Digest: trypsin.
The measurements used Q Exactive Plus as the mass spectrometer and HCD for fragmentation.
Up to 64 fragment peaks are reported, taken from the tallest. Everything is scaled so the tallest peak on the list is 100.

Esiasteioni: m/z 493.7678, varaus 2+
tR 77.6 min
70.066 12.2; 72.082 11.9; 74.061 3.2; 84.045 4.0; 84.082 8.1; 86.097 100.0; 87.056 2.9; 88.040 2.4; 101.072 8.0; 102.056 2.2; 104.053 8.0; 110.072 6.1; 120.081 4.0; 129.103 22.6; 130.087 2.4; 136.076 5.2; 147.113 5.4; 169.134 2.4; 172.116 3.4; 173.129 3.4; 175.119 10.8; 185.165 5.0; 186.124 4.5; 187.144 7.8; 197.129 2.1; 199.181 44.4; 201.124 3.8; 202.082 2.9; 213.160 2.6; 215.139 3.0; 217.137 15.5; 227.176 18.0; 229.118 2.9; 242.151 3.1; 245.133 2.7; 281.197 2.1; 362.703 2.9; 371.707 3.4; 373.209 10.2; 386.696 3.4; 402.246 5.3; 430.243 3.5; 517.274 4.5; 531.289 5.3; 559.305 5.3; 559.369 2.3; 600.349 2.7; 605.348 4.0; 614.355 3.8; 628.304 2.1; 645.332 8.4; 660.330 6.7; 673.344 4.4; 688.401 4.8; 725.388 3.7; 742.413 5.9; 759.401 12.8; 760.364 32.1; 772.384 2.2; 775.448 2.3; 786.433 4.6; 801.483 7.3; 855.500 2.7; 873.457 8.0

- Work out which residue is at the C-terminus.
  R, that is, arginine.

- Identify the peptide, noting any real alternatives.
  LLDQDLNR
Confidence: confident, 99%

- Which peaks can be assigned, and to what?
  Imm-Q-NH3 = 84.045, Imm-L/I = 86.097, Imm-N = 87.056, Imm-D = 88.040, Imm-Q = 101.072, y1 = 175.119, a2 = 199.181, internal LD-CO = 201.124, b2 = 227.176, internal LD = 229.118, y3 = 402.246, y4 = 517.274, y5-NH3 = 628.304, y5 = 645.332, y6 = 760.364
Likely also present: ILVETPSAR/2 at m/z 493.29, with y4 = 430.243, y5 = 531.289, y6 = 660.330, y7 = 759.401